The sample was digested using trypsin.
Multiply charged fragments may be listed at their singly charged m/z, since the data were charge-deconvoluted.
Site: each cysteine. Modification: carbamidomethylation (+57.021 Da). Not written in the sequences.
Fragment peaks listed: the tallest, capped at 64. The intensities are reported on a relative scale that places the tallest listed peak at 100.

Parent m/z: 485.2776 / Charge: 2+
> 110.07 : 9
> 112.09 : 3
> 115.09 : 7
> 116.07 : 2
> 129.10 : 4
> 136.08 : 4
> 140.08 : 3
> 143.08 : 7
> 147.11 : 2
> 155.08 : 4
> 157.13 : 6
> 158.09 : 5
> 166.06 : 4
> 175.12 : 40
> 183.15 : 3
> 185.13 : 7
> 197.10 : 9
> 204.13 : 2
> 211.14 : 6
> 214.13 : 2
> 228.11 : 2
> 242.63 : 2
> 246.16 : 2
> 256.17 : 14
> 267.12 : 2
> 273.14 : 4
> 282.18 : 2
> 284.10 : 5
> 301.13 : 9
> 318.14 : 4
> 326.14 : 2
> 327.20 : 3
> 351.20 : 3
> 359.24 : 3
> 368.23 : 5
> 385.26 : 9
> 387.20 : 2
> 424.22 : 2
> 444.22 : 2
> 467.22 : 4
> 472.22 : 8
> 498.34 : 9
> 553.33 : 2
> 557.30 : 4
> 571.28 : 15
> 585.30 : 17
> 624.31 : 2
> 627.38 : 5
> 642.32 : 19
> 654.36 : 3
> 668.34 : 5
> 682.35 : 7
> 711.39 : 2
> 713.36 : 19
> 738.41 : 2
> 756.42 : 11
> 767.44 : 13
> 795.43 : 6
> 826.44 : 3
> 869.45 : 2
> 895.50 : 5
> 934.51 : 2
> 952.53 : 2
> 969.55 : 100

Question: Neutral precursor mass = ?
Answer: (m/z − 1.00728) × 2 = 968.541 Da.

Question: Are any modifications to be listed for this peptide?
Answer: No.

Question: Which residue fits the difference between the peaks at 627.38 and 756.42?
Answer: The two peaks differ by 129.04; this matches glutamate (E), residue mass 129.04.

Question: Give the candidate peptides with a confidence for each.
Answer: GREELPIR (very strong, 99%)

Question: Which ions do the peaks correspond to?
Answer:
m/z 112.09: R-17 immonium
m/z 158.09: y1-17
m/z 175.12: y1
m/z 197.10: b2-17
m/z 214.13: b2
m/z 326.14: b3-17
m/z 368.23: y3-17
m/z 385.26: y3
m/z 444.22: a4
m/z 472.22: b4
m/z 498.34: y4
m/z 557.30: a5
m/z 585.30: b5
m/z 627.38: y5
m/z 654.36: a6
m/z 682.35: b6
m/z 738.41: y6-18
m/z 756.42: y6
m/z 767.44: a7
m/z 795.43: b7
m/z 895.50: y7-17
m/z 969.55: prec

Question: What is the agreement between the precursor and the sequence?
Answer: Theoretical m/z = 485.2774, thus error = +0.3 ppm.

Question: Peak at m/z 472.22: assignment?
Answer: You are looking at b4 at m/z 472.22, which corresponds to the first 4 residues (GREE), charge 1+.

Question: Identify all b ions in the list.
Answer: b2, b4, b5, b6 and b7.

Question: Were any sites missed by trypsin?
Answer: After R2; 1 in total.